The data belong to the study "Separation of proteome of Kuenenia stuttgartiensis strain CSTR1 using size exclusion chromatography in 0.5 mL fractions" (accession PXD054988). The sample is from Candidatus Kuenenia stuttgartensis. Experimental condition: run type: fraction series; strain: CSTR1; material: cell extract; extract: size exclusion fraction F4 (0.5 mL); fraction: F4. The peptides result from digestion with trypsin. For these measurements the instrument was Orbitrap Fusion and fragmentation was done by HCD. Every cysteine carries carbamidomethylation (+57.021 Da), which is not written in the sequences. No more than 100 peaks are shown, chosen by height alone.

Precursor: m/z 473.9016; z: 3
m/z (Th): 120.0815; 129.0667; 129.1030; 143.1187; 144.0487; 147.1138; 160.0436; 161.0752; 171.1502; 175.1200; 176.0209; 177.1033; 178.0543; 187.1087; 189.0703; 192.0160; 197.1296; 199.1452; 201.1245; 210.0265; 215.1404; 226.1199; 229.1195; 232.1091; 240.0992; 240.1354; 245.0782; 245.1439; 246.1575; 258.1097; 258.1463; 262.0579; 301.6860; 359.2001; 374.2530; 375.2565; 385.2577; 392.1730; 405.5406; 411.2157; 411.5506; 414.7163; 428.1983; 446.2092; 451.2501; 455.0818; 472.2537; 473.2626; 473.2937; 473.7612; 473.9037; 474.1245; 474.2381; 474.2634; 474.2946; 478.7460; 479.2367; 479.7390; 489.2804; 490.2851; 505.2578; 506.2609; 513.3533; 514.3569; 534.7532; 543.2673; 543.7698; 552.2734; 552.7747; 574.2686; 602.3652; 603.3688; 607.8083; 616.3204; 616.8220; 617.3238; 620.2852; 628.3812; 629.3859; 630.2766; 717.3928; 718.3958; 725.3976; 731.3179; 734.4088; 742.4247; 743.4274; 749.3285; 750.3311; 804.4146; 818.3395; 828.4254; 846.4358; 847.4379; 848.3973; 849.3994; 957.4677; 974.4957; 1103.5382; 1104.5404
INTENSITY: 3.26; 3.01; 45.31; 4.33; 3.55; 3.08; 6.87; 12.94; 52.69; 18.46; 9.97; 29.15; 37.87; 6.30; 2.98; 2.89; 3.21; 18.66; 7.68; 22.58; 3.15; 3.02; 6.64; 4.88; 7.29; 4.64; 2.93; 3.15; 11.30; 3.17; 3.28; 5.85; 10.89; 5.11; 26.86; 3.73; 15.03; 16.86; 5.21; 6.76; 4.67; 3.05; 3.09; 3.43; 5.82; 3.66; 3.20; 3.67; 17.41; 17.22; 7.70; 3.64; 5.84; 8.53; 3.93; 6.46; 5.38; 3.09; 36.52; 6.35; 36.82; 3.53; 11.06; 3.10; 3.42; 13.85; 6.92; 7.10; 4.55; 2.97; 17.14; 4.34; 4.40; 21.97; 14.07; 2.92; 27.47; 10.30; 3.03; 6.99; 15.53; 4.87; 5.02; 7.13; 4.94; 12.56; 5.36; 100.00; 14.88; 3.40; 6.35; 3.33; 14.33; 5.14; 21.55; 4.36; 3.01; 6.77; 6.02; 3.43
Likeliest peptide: GMKEQEDLDKAR
Assignment confidence: very strong, 99%
Runners-up: none found
Monoisotopic mass: 1418.6824 Da | Precursor neutral mass: 1418.683 Da
Labelled peaks: [(175.12, "y(1)"), (246.16, "y(2)"), (374.25, "y(3)"), (489.28, "y(4)"), (245.14, "y(4) 2+"), (602.37, "y(5)"), (301.69, "y(5) 2+"), (717.39, "y(6)"), (359.20, "y(6) 2+"), (846.44, "y(7)"), (974.50, "y(8)"), (1103.54, "y(9)"), (552.27, "y(9) 2+"), (616.32, "y(10) 2+"), (411.22, "y(10) 3+"), (189.07, "b(2)"), (446.21, "b(4)"), (574.27, "b(5)"), (818.34, "b(7)"), (472.25, "y(4)-NH3"), (828.43, "y(7)-H2O"), (414.72, "y(7)-H2O 2+"), (957.47, "y(8)-NH3"), (478.75, "y(8)-H2O 2+"), (479.24, "y(8)-NH3 2+"), (543.27, "y(9)-H2O 2+"), (607.81, "y(10)-NH3 2+"), (428.20, "b(4)-H2O"), (161.08, "a(2)"), (473.90, "precursor 3+"), (375.26, "y(3) 13C"), (411.55, "y(10) 3+ 13C"), (474.24, "precursor 3+ 13C"), (479.74, "y(8)-NH3 2+ 13C"), (490.29, "y(4) 13C"), (543.77, "y(9)-H2O 2+ 13C"), (552.77, "y(9) 2+ 13C"), (603.37, "y(5) 13C"), (616.82, "y(10) 2+ 13C"), (617.32, "y(10) 2+ 13C2"), (718.40, "y(6) 13C"), (847.44, "y(7) 13C"), (1104.54, "y(9) 13C")]